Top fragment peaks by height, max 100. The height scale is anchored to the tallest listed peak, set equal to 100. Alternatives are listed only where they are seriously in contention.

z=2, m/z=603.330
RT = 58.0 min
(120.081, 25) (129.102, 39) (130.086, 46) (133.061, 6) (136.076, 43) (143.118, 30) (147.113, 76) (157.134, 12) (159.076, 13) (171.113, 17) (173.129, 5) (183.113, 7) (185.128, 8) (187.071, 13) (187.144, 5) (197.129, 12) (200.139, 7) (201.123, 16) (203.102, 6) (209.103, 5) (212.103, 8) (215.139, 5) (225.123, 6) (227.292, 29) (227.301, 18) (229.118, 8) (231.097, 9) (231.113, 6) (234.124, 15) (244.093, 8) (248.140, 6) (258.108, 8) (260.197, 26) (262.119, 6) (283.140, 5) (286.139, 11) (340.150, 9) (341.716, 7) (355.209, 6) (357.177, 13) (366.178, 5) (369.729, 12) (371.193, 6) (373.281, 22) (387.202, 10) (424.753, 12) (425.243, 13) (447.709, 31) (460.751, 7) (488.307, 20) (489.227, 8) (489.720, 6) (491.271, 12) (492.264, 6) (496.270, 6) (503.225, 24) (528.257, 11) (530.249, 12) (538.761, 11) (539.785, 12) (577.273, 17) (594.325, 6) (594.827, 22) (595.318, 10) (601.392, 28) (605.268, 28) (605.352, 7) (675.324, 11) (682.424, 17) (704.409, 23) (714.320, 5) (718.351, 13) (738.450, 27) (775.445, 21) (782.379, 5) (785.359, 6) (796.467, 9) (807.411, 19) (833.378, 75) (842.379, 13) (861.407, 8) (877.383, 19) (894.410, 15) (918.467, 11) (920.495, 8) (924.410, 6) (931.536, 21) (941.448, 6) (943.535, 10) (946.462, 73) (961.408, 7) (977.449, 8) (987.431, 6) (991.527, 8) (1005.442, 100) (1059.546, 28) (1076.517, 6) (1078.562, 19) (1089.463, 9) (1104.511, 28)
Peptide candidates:
#1 (pyro)-QLDQHLDLLK (99%)
Chemical formula: C54H88N14O17
Calculated mass: 1204.6452 Da
Intensity explained: 38%
Cleavages seen: 8 of 9
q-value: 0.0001
Taxon: Homo sapiens
Interpreted peaks: 129.102: y1-H2O | 130.086: y1-NH3 | 147.113: y1 | 197.129: a2 | 225.123: b2 | 260.197: y2 | 340.150: b3 | 366.178: internal HLD | 369.729: y6 2+ | 373.281: y3 | 424.753: y7-H2O 2+ | 425.243: y7-NH3 2+ | 488.307: y4 | 491.271: y8 2+ | 577.273: a5 | 594.325: precursor-H2O 2+ | 601.392: y5 | 605.268: b5 | 718.351: b6 | 738.450: y6 | 833.378: b7 | 918.467: a8 | 946.462: b8 | 1059.546: b9
Probably co-isolated: VADALTNAVAHVDDM(ox)PNALSALSDLHAHK (5+), giving 171.113: b2 | 286.139: b3 | 355.209: y3 | 357.177: b4 | 492.264: y4 | 605.352: y5 | 807.411: y7 | 920.495: y8 | 991.527: y9 | 1078.562: y10

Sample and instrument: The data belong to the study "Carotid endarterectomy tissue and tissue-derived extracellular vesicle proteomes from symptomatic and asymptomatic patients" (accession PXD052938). Taxon: Homo sapiens. Protease: trypsin. Instrument: Orbitrap Exploris 480 (fragmentation by HCD).